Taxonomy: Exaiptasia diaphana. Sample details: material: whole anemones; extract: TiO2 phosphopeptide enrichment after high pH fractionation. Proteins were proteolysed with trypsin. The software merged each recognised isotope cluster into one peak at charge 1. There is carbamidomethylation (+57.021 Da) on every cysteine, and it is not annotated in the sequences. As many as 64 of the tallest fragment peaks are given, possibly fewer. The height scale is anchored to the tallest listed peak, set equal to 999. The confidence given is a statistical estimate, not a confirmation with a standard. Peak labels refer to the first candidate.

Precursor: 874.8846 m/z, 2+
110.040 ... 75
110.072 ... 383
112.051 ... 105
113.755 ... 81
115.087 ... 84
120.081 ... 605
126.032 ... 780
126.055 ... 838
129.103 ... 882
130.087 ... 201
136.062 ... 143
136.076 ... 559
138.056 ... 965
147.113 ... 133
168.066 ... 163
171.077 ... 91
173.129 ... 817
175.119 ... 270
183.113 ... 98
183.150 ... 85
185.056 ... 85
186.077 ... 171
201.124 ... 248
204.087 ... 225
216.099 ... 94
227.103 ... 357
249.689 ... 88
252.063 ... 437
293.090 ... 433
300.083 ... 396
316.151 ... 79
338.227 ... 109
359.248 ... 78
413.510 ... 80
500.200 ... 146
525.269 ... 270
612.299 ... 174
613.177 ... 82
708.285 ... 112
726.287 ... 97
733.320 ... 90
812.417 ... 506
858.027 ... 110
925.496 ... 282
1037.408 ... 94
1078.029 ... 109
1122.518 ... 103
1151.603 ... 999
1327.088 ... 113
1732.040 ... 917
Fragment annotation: imm F 120.081 | y1-H2O 129.103 | y1-NH3 130.087 | y1 147.113 | a2 173.129 | b2-H2O 183.113 | b2 201.124 | b3 316.151 | b5-H3PO4 500.200 | y5 525.269 | y6 612.299 | y8 812.417 | y9 925.496 | y11 1151.603
Interpretation: SLDS[+79.9663]DPELSLSGSSFK (very likely, 95%)
Modified residues: phosphorylation on S4; Chemical formula: C71H114N17O32P; Monoisotopic mass: 1747.7553 Da; Mass error: -0.4 ppm; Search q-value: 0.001; Protein: GDP/GTP exchange factor Sec2 N-terminal domain-containing protein (A0A913X510); Position in protein: 63-78; Species: Exaiptasia diaphana; Precursor neutral mass: 1747.755 Da